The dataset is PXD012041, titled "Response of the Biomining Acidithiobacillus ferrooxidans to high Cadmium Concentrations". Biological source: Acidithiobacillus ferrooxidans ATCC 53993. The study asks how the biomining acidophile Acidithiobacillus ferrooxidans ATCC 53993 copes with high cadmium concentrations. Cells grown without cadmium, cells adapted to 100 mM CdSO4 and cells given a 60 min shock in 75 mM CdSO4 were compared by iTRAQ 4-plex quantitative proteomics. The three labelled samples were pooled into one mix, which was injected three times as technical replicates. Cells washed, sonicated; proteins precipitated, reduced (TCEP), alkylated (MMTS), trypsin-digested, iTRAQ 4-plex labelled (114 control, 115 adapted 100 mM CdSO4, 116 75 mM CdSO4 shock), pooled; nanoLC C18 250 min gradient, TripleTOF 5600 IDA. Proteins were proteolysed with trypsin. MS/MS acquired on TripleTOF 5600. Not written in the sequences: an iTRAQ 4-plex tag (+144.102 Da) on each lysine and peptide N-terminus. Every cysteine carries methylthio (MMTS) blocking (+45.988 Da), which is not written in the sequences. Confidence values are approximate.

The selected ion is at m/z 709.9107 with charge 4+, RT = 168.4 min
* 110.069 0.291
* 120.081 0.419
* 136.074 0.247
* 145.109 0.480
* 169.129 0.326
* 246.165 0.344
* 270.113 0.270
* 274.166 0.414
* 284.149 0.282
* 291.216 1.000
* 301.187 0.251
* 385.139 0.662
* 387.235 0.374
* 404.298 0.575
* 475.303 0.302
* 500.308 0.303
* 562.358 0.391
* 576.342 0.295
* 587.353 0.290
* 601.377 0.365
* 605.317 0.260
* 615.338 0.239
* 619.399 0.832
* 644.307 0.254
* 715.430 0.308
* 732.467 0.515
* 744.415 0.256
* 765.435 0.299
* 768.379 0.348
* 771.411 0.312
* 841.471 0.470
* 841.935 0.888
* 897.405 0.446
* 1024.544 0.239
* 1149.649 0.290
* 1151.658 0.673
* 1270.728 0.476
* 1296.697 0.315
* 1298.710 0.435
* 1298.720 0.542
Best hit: ELLSKYEFPGDDIPVIIGSALK
Probability correct: 90%
Mods: only the fixed ones
Theoretical neutral mass: 2835.5999 Da
Precursor mass error: +4.9 ppm
Backbone bonds with an ion: 10 of 21
Protein: Elongation factor Tu (tuf, A0A179BLI9)
Location: 156-177
Precursor neutral mass: 2835.614 Da
Stretches of unproven order: E1-L2, L3-S4, K5-E7, P9-D12, I13-I16, S19-A20
Fragment matches:
* 110.069 0.291 <unknown>
* 120.081 0.419 <imm. F>
* 136.074 0.247 <imm. Y>
* 145.109 0.480 <intact tag>
* 169.129 0.326 <unknown>
* 246.165 0.344 <unknown>
* 270.113 0.270 <unknown>
* 274.166 0.414 <unknown>
* 284.149 0.282 <unknown>
* 291.216 1.000 <y1>
* 301.187 0.251 <unknown>
* 385.139 0.662 <internal-PGDD>
* 387.235 0.374 <b2>
* 404.298 0.575 <y2>
* 475.303 0.302 <unknown>
* 500.308 0.303 <unknown>
* 562.358 0.391 <y4>
* 576.342 0.295 <b7^2+>
* 587.353 0.290 <b4>
* 601.377 0.365 <y5-18>
* 605.317 0.260 <unknown>
* 615.338 0.239 <unknown>
* 619.399 0.832 <y5>
* 644.307 0.254 <unknown>
* 715.430 0.308 <unknown>
* 732.467 0.515 <y6>
* 744.415 0.256 <unknown>
* 765.435 0.299 <unknown>
* 768.379 0.348 <unknown>
* 771.411 0.312 <unknown>
* 841.471 0.470 <unknown>
* 841.935 0.888 <b12^2+>
* 897.405 0.446 <unknown>
* 1024.544 0.239 <unknown>
* 1149.649 0.290 <unknown>
* 1151.658 0.673 <b7>
* 1270.728 0.476 <a8>
* 1296.697 0.315 <unknown>
* 1298.710 0.435 <unknown>
* 1298.720 0.542 <b8>